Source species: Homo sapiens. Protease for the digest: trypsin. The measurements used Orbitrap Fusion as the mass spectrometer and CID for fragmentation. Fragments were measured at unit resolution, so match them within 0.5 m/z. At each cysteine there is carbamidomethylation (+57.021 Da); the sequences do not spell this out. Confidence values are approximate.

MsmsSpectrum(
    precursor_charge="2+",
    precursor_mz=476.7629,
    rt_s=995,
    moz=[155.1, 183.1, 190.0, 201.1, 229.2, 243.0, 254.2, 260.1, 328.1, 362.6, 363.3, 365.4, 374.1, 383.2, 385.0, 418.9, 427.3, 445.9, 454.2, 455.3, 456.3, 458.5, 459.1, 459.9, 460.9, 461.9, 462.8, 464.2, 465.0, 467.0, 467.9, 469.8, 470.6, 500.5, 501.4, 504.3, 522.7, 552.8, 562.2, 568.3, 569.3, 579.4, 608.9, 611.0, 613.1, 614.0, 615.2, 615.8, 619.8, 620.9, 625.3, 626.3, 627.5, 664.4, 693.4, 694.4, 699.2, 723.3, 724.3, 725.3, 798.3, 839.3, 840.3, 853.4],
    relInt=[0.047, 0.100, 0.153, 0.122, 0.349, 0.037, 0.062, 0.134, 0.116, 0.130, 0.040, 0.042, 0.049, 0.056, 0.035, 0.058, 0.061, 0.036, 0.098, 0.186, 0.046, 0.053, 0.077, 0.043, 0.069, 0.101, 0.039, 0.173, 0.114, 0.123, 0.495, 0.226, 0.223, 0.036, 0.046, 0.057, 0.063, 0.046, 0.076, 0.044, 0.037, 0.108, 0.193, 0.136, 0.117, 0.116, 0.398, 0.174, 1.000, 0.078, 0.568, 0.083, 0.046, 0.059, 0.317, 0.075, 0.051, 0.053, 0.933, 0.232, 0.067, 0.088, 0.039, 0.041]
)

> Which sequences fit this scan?
LDVGNAEVK[Label:13C(6)15N(2)] 0.99

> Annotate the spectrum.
{"y1": 155.1, "a2": 201.1, "b2": 229.2, "y2": 254.2, "b3": 328.1, "y7++": 362.6, "y3": 383.2, "y4": 454.2, "precursor-H2O++": 467.9, "y5": 568.3, "y6": 625.3, "y6 isotope": 626.3, "b7": 699.2, "y7": 724.3, "y7 isotope": 725.3, "b8": 798.3, "y8": 839.3, "y8 isotope": 840.3}

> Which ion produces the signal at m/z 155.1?
The annotation at m/z 155.1 is y1, which stands for the last residue (K), charge 1+.

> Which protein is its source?
B-cell receptor-associated protein 31 (BCAP31, P51572), residues 168 to 176.